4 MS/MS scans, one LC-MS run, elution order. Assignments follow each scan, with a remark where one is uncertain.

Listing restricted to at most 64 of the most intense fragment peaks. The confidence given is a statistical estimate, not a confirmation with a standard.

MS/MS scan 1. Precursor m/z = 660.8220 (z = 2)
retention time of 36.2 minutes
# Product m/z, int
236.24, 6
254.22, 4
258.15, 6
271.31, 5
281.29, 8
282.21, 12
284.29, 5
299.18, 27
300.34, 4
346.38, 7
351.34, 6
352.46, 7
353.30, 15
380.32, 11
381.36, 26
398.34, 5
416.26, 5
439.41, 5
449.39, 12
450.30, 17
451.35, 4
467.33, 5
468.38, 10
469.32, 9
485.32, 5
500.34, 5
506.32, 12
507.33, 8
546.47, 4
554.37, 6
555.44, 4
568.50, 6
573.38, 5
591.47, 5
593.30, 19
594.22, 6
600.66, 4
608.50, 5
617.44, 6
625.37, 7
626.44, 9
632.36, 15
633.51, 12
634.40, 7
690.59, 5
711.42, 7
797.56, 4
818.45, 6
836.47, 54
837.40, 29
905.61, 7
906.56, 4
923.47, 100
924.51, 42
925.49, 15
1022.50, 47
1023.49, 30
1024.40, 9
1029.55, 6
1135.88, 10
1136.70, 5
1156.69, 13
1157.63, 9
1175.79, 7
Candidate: QGIVSWGSGCAQK
Match probability: 0.90
Other contenders: n/a
Observed mass: 1319.629 Da
Marked peaks: 923.47: y9; 836.47: y8; 1022.50: y10; 924.51: y9 isotope; 1023.49: y10 isotope; 837.40: y8 isotope; 299.18: b3; 381.36: b4-NH3; 593.30: y6; 632.36: y7-H2O; 1156.69: b12-H2O; 449.39: y4; 282.21: b3-NH3; 506.32: y5; 380.32: b4-H2O; 468.38: b5-NH3; 1157.63: b12-H2O isotope; 281.29: b3-H2O; 711.42: b7-NH3; 346.38: y3; 1029.55: b11-NH3; 258.15: y2-NH3; 818.45: y8-H2O; 568.50: y11 2+; 594.22: y6 isotope; 467.33: b5-H2O; 485.32: b5; 271.31: a3; 398.34: b4; 797.56: b8-H2O

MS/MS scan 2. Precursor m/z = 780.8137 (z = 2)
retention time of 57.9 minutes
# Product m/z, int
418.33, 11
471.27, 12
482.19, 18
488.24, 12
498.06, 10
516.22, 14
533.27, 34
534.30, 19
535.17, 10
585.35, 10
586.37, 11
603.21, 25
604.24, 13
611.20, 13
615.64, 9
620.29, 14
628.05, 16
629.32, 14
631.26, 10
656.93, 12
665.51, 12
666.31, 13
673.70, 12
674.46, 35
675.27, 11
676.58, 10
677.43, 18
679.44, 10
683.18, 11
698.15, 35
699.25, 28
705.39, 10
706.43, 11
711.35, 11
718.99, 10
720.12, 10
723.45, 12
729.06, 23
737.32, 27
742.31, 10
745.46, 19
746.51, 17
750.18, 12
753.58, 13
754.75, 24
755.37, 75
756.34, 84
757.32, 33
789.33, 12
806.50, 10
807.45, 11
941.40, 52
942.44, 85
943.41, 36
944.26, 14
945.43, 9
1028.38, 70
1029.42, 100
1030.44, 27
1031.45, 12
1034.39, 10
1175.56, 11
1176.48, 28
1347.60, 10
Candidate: DVGNFSWGSECCTR
Match probability: 0.90
Other contenders: n/a
Observed mass: 1559.613 Da
Marked peaks: 755.37: y7; 1028.38: y9; 941.40: y8; 698.15: y6; 533.27: b5; 737.32: y7-H2O; 603.21: b6-NH3; 482.19: y4; 620.29: b6; 516.22: b5-NH3; 604.24: b6-NH3 isotope; 611.20: y5; 723.45: y13 2+; 471.27: y8 2+; 789.33: b7-NH3; 1175.56: y10; 806.50: b7

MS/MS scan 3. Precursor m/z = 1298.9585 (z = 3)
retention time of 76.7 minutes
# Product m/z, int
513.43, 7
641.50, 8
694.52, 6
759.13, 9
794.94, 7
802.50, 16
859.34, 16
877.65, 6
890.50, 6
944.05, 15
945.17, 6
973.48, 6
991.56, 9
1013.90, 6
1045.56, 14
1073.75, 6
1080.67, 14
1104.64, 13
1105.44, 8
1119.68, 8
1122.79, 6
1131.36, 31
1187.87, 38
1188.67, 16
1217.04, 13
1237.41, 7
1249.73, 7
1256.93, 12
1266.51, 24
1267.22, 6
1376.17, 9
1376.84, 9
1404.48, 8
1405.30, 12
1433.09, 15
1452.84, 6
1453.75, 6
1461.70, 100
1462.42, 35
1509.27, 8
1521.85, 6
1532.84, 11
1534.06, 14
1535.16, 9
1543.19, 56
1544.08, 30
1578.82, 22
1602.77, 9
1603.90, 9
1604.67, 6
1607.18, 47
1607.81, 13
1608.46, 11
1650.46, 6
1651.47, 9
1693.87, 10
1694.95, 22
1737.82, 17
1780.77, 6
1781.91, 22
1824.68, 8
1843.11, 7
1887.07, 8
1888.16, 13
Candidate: FVSSSSSGAYGGGYGGVLTASDGLLAGN(deam)EKLTMQNLNDR
Match probability: 0.60
Other contenders: another sequence or form (0.40)
Observed mass: 3893.854 Da
Marked peaks: 1461.70: y29 2+; 1543.19: y30 2+; 1607.18: y32 2+; 1187.87: y22 2+ or y36 3+; 1131.36: y21 2+; 1266.51: y24 2+; 1578.82: y31 2+; 1737.82: y35 2+ or b36-H2O 2+; 1080.67: b24-H2O 2+; 1045.56: y19 2+; 1534.06: y13; 1888.16: y17; 1104.64: y9; 1535.16: y13 isotope; 1376.17: y26 2+; 991.56: y8; 1105.44: y9 isotope; 890.50: y7; 1122.79: y21-H2O 2+

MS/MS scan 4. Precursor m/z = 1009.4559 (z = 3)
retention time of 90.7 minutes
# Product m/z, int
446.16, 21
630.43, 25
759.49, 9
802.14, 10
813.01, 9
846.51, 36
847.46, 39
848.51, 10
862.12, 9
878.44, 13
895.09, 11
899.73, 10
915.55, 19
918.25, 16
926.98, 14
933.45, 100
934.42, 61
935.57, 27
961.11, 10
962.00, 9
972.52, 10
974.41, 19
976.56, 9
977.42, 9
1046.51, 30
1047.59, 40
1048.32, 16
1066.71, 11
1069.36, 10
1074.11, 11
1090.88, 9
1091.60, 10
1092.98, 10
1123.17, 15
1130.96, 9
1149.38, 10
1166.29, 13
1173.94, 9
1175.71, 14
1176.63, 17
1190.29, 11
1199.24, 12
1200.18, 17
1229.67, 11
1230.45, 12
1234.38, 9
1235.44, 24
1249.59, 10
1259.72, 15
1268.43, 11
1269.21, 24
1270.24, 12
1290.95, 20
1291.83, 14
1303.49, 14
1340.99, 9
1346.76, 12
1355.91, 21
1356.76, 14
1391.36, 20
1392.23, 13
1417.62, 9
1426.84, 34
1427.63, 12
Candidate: VDEFPLCGHMVSDEYEQ[+0.9840]LSSEALEAAR
Match probability: 0.40
Other contenders: another sequence or form (0.60)
Observed mass: 3025.346 Da
Marked peaks: 933.45: y9; 934.42: y9 isotope; 1047.59: b18 2+; 847.46: y15-H2O 2+; 846.51: y8; 1426.84: b26 2+; 1046.51: y10; 630.43: y6; 446.16: y4; 1355.91: b24 2+; 1290.95: b23 2+; 1391.36: b25 2+; 915.55: y9-H2O; 1175.71: y11; 1199.24: b21 2+; 1346.76: b24-H2O 2+; 759.49: y7; 862.12: b15 2+; 1090.88: b19 2+

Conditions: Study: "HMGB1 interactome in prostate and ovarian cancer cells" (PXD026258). Sample species: Homo sapiens. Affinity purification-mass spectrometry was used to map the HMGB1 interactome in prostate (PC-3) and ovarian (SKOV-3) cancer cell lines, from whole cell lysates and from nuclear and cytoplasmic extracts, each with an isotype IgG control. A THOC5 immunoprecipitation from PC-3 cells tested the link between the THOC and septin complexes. Sample details: material: cancer cells. The digestion used trypsin. Acquisition details: instrument LTQ Orbitrap Velos, fragmentation CID. Fragment masses are of low resolution, good to about 0.5 m/z.